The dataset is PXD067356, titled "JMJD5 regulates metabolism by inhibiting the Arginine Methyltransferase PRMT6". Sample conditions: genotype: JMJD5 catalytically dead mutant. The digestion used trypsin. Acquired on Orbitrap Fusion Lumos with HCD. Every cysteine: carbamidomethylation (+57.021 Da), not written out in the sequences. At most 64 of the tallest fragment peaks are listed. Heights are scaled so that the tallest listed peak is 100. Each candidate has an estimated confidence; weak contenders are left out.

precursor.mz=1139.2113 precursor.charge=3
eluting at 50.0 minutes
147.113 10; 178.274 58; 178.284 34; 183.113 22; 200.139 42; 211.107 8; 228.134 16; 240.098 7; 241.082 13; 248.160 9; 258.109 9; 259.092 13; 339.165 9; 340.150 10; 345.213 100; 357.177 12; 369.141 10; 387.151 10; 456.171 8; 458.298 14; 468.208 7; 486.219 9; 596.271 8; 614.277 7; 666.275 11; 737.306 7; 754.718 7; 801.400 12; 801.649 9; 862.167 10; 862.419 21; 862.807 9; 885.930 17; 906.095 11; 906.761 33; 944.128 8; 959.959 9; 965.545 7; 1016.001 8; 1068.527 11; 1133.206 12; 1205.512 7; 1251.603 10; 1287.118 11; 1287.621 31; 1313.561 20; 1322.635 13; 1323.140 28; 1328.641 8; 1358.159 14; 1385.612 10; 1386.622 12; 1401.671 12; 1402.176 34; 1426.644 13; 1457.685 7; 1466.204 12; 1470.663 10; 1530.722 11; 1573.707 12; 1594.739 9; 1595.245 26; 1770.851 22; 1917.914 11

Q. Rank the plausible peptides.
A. QVEEQSAAANEEVLFPFCREPSYFEIPTK
Reliability: confident, 99%

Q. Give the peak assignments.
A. y1 (147.11); a2 (200.14); b2-NH3 (211.11); b2 (228.13); internal-EQ-H2O (240.10); internal-EE-H2O (241.08); y2 (248.16); internal-EQ (258.11); internal-EE (259.09); b3-H2O (339.17); b3-NH3 (340.15); y3 (345.21); b3 (357.18); internal-EEQ-H2O (369.14); internal-EEQ (387.15); y4 (458.30); b4-H2O (468.21); b4 (486.22); b5-H2O (596.27); b5 (614.28); y14 2+ (885.93); y16 2+ (1016.00); prec-H2O 3+ (1133.21); y20 2+ (1251.60); y21 2+ (1287.12); y21 2+ isotope (1287.62); y22 2+ (1322.64); y22 2+ isotope (1323.14); y23 2+ (1358.16); b13 (1385.61); b13 isotope (1386.62); y24 2+ (1401.67); y24 2+ isotope (1402.18); b25-H2O 2+ (1470.66); y27 2+ (1594.74); y27 2+ isotope (1595.25); y14 (1770.85); y15 (1917.91)

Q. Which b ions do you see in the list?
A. b2, b3, b4, b5 and b13.